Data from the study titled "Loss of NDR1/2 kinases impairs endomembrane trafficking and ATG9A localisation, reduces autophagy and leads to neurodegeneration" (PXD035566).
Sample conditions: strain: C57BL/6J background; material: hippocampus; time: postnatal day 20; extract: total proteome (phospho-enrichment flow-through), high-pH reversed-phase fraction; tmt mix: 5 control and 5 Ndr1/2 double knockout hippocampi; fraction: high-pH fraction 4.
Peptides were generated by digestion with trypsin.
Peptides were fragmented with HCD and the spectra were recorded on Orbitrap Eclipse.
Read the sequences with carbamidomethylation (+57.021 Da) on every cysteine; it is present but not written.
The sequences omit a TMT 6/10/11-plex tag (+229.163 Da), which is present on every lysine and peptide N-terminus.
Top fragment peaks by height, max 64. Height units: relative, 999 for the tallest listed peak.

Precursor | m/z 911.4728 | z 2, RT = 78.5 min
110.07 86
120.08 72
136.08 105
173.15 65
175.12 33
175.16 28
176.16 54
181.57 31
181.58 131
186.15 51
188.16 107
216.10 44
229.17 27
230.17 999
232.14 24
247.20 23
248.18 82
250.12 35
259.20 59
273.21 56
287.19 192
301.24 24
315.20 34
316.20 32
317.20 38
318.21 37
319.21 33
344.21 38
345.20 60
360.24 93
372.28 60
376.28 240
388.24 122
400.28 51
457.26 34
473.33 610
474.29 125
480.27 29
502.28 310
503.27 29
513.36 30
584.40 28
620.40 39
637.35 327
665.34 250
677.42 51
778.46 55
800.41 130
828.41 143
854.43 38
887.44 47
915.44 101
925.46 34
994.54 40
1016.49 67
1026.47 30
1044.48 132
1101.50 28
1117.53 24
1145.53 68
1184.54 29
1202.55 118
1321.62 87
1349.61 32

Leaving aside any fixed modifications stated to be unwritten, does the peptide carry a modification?
None to report.

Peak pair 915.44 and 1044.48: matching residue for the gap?
The gap is 129.04, which matches glutamate (E), residue mass 129.04.

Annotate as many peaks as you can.
376.28: y(1) +K, 473.33: y(2) +P, 620.40: y(3) +F, 677.42: y(4) +G, 778.46: y(5) +T, 994.54: y(7) +SE, 287.19: b(1) +G, 388.24: b(2) +T, 502.28: b(3) +N, 665.34: b(4) +Y, 828.41: b(5) +Y, 915.44: b(6) +S, 1044.48: b(7) +E, 1145.53: b(8) +T, 1202.55: b(9) +G, 1349.61: b(10) +F, 1026.47: b(7)-H2O, 1184.54: b(9)-H2O, 259.20: a(1), 360.24: a(2), 474.29: a(3), 637.35: a(4), 800.41: a(5), 887.44: a(6), 1016.49: a(7), 1117.53: a(8), 1321.62: a(10), 216.10: internal-TN, 120.08: imm F, 136.08: imm Y, 230.17: whole tag

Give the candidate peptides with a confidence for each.
GTNYYSETGFPK (99%)